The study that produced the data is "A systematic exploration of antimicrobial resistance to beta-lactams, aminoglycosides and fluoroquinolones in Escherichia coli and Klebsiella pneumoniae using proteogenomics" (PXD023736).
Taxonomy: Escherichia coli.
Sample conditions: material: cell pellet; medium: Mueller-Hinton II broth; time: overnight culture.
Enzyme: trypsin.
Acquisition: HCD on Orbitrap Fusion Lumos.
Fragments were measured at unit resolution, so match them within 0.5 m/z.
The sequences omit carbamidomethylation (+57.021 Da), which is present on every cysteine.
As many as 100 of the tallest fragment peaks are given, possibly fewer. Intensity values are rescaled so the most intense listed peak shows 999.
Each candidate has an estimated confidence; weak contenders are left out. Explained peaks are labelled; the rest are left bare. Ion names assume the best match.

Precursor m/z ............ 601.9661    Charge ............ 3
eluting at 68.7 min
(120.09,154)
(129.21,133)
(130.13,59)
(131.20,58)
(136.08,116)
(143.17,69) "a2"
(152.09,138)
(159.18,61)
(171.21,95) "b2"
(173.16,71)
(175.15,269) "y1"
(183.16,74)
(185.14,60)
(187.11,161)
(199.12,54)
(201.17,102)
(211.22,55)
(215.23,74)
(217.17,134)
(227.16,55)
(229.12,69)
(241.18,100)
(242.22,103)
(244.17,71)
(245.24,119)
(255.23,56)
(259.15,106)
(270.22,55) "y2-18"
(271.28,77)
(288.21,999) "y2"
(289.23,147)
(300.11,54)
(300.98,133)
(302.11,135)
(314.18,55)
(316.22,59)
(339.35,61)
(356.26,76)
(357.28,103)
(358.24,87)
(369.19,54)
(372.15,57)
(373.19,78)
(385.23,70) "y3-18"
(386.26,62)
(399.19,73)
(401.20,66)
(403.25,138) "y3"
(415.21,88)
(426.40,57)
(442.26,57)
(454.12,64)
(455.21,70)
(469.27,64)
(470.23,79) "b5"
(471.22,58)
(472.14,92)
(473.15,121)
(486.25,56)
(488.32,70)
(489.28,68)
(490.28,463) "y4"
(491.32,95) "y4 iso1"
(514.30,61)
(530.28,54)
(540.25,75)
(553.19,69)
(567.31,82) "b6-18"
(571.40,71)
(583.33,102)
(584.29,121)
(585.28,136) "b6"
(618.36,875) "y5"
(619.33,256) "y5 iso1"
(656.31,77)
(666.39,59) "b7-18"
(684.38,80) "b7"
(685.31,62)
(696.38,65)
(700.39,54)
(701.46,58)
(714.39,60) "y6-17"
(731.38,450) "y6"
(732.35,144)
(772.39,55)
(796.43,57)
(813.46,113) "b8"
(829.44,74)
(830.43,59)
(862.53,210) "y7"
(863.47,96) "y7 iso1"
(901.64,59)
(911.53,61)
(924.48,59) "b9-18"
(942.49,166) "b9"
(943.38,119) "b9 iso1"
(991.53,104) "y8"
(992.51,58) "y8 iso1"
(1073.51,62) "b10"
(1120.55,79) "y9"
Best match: LGIGEDVEEMLQSDLR
Conf.: very high
Next best: -
Calculated mass: 1802.8720 Da
Error: +2.5 ppm
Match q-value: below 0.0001
Protein's organism: Escherichia coli
Measured neutral mass: 1802.876 Da
Stretches of unproven order: L1-G2, I3-E5